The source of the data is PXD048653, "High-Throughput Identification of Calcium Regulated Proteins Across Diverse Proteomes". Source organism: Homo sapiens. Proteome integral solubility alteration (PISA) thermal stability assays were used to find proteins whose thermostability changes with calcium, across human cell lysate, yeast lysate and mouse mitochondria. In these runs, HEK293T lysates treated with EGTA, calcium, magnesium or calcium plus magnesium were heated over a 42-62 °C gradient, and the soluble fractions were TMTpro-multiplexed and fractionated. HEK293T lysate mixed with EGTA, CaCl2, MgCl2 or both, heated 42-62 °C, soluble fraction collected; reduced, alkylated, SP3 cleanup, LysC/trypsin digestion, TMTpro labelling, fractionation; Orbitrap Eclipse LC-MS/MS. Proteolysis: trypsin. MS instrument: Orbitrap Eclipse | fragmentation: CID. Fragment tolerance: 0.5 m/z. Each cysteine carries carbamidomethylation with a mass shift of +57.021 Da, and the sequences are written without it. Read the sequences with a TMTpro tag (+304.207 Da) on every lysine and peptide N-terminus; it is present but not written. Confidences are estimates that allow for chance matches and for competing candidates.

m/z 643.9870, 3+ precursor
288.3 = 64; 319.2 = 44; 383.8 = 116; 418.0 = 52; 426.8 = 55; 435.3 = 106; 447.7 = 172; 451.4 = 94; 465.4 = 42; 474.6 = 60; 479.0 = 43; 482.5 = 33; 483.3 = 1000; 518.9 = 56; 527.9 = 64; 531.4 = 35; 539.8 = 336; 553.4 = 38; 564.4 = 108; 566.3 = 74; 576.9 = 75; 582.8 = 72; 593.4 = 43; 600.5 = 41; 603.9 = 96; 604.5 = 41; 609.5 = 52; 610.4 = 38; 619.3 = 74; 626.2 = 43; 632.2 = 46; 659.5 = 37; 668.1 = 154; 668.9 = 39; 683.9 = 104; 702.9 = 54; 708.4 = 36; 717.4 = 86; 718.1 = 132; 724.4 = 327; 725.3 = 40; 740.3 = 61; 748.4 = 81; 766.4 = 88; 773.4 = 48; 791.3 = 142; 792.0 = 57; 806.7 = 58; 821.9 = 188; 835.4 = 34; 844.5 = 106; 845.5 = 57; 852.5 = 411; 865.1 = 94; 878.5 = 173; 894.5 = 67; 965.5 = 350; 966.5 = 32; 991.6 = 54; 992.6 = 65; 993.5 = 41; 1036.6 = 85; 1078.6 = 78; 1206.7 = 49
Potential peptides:
  CTAEQALQCEFLR - 99%
Elemental formula: C75[13C]7H133N21[15N]2O26S2 | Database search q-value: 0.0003 | Source protein: Cyclin-dependent kinase 13 (CDK13, Q14004) | Location: 987-999 | Protein's organism: Homo sapiens | Stretches of unproven order: A3-E4, A6-L7
Peak assignments: 288.3 = y(2) | 383.8 = b(4)²⁺ | 426.8 = y(6)²⁺ | 435.3 = y(3) | 447.7 = b(5)²⁺ | 465.4 = b(1) | 483.3 = y(7)²⁺ or b(6)²⁺ | 518.9 = y(8)²⁺ | 539.8 = b(7)²⁺ | 564.4 = y(4) | 566.3 = b(2) | 582.8 = y(9)²⁺ | 603.9 = b(8)²⁺ | 609.5 = a(3) | 619.3 = b(3)-H2O | 683.9 = b(9)²⁺ | 724.4 = y(5) | 725.3 = y(5) 13C | 748.4 = b(4)-H2O or b(10)²⁺ | 766.4 = b(4) | 821.9 = b(11)²⁺ | 835.4 = y(6)-NH3 | 852.5 = y(6) | 878.5 = b(12)²⁺ | 894.5 = b(5) | 965.5 = y(7) or b(6) | 1036.6 = y(8) | 1078.6 = b(7) | 1206.7 = b(8)